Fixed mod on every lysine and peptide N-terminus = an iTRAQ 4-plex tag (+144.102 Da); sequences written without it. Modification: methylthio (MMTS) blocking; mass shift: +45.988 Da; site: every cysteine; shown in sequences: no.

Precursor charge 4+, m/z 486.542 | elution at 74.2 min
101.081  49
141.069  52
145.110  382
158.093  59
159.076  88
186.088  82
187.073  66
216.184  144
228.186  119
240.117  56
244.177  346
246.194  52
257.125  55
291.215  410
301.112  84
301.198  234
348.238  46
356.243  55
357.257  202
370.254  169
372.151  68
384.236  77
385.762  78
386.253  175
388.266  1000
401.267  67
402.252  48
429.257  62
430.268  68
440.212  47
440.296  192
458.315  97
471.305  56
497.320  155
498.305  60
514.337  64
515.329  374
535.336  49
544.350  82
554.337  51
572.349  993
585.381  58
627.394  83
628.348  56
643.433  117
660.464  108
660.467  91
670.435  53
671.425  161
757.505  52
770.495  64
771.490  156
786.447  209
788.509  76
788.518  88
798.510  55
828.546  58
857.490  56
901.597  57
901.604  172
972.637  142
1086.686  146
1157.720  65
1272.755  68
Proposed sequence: VLTGGVDANALQKPK, 99%
Molecular formula: C78[13C]9H151N22[15N]3O24
Cleavages seen: 14 of 14
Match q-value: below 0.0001
Taxon: Acidithiobacillus ferrooxidans
Fragment assignments:
101.081  49 n/a
141.069  52 n/a
145.110  382 tag ion
158.093  59 int(AN-CO)
159.076  88 int(TG)
186.088  82 int(AN)
187.073  66 int(DA)
216.184  144 a1
228.186  119 n/a
240.117  56 n/a
244.177  346 b1
246.194  52 n/a
257.125  55 int(ANA)
291.215  410 y1
301.112  84 int(DAN)
301.198  234 n/a
348.238  46 n/a
356.243  55 n/a
357.257  202 b2
370.254  169 y2-H2O
372.151  68 int(DANA)
384.236  77 n/a
385.762  78 n/a
386.253  175 y4-NH3^2+
388.266  1000 y2
401.267  67 n/a
402.252  48 n/a
429.257  62 n/a
430.268  68 n/a
440.212  47 n/a
440.296  192 b3-H2O
458.315  97 b3
471.305  56 n/a
497.320  155 b4-H2O
498.305  60 n/a
514.337  64 n/a
515.329  374 b4
535.336  49 y7-NH3^2+
544.350  82 n/a
554.337  51 b5-H2O
572.349  993 b5
585.381  58 int(ALQK)
627.394  83 n/a
628.348  56 n/a
643.433  117 y3-NH3
660.464  108 y3
660.467  91 n/a
670.435  53 n/a
671.425  161 b6
757.505  52 n/a
770.495  64 n/a
771.490  156 y4-NH3
786.447  209 b7
788.509  76 n/a
788.518  88 y4
798.510  55 n/a
828.546  58 n/a
857.490  56 b8
901.597  57 n/a
901.604  172 y5
972.637  142 y6
1086.686  146 y7
1157.720  65 y8
1272.755  68 y9

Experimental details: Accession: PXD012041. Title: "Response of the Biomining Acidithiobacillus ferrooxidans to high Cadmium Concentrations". In terms of species, the sample is from Acidithiobacillus ferrooxidans ATCC 53993. Conditions of this sample: strain: ATCC 53993; material: cells; itraq mix: control (114), adapted to 100 mM CdSO4 (115), 60 min shock in 75 mM CdSO4 (116). Protease used: trypsin. MS used: TripleTOF 5600.